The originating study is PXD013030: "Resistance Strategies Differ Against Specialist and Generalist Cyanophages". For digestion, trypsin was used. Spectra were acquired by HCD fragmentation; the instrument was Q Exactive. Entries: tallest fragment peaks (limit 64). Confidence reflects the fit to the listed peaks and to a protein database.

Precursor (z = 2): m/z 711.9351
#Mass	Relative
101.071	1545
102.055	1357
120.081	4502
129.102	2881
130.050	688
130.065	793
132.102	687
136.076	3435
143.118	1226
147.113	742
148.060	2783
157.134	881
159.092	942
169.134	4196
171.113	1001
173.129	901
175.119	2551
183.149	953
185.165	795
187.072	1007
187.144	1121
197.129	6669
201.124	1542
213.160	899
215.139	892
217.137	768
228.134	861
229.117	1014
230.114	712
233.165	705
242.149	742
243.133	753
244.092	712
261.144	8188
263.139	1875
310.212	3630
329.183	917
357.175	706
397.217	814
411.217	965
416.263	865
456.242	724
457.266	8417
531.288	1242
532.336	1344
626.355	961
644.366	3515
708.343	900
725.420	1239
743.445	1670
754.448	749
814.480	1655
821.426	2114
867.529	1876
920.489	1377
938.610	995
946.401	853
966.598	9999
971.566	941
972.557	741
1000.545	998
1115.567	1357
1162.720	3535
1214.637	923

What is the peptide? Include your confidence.
KIGLVQDLVPVLE (very strong)

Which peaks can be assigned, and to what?
* 148.06 = y1
* 261.14 = y2
* 457.27 = y4
* 754.45 = b7
* 867.53 = b8
* 966.60 = b9
* 1162.72 = b11
* 130.05 = y1-H2O
* 243.13 = y2-H2O
* 938.61 = a9
* 310.21 = LVP internal
* 357.18 = QDL internal
* 101.07 = Q immonium
* 102.06 = E immonium